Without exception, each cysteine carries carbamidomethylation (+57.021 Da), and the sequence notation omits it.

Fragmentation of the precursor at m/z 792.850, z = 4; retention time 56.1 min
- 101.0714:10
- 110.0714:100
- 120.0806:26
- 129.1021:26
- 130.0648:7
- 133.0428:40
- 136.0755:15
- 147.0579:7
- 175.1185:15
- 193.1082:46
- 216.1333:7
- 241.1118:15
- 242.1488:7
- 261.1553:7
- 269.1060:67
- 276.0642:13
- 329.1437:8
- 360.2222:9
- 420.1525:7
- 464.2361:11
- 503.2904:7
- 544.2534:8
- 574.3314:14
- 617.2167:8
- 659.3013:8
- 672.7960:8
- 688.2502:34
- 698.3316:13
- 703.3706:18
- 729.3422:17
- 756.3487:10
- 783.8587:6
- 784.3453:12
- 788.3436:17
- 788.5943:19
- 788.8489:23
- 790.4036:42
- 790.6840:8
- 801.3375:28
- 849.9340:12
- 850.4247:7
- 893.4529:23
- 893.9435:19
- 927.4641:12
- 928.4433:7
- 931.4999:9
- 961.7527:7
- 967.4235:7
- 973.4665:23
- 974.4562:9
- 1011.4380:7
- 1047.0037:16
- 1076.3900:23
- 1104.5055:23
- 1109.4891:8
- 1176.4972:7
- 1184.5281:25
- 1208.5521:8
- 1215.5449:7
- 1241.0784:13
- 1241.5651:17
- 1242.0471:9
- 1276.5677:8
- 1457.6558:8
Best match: HMSTCALCDFCSLKLEQCHSEASLQR
Chance of being right: 99%
Formula: C128H206N40O44S5
Peak assignments: immonium Q 101.0714 | immonium H 110.0714 | immonium F 120.0806 | immonium C(cam) 133.0428 | y1 175.1185 | a2 241.1118 | int. LQ 242.1488 | b2 269.1060 | int. CD 276.0642 | int. STCA 420.1525 | y8^2+ 464.2361 | y4 503.2904 | y9^2+ 544.2534 | y5 574.3314 | b5 617.2167 | y11^2+ 672.7960 | b6 688.2502 | y17^3+ 698.3316 | y6 703.3706 | y12^2+ 729.3422 | p-H2O^4+ 788.3436 | p-NH3^4+ 788.5943 | p-NH3^4+ M+1 788.8489 | y7 790.4036 | b7 801.3375 | y14^2+ 849.9340 | y15^2+ 893.4529 | y8 927.4641 | y24^3+ 967.4235 | y16^2+ 973.4665 | y17^2+ 1047.0037 | b9 1076.3900 | y18^2+ 1104.5055 | y19^2+ 1184.5281 | y10 1215.5449 | y20^2+ 1241.0784 | y21^2+ 1276.5677 | y12 1457.6558

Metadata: Species: Homo sapiens. Digestion enzyme: trypsin. Frag. method: HCD.